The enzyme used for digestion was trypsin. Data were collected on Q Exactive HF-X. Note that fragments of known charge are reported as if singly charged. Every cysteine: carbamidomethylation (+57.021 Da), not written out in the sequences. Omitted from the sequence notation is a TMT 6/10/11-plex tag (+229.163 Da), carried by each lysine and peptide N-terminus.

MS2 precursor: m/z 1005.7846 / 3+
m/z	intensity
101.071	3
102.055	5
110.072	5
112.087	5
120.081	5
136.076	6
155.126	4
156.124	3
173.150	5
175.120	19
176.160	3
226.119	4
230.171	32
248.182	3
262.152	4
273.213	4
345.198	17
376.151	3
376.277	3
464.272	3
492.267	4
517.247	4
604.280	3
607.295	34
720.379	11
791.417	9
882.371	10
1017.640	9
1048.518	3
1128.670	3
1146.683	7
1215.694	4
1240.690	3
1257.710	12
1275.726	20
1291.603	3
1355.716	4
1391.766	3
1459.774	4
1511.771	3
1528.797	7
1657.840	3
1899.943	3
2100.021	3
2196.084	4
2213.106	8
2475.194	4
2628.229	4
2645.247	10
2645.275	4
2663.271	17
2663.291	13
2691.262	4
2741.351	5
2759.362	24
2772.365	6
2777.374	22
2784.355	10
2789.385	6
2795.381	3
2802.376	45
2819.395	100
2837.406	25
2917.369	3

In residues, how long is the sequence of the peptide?
It contains 20 residues.

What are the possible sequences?
DFDIAEQNES[+79.9663]S[+79.9663]DEESLRKER [0.99]

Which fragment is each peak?
175.12 is y1; 1017.64 is y6; 1146.68 is y7; 1275.73 is y8; 345.20 is b1; 492.27 is b2; 607.30 is b3; 720.38 is b4; 791.42 is b5; 1048.52 is b7; 1291.60 is b9; 1128.67 is y7-H2O; 1257.71 is y8-H2O; 1459.77 is y10-H3PO4; 464.27 is a2; 101.07 is imm(Q); 102.06 is imm(E); 112.09 is imm(R-NH3); 120.08 is imm(F); 230.17 is whole tag

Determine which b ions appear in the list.
b1, b2, b3, b4, b5, b7 and b9.

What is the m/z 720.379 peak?
That's b4 at m/z 720.379, in other words the first 4 residues (DFDI), charge 1+.

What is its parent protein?
DnaJ homolog subfamily C member 1 (DNAJC1, Q96KC8), residues 470 to 489.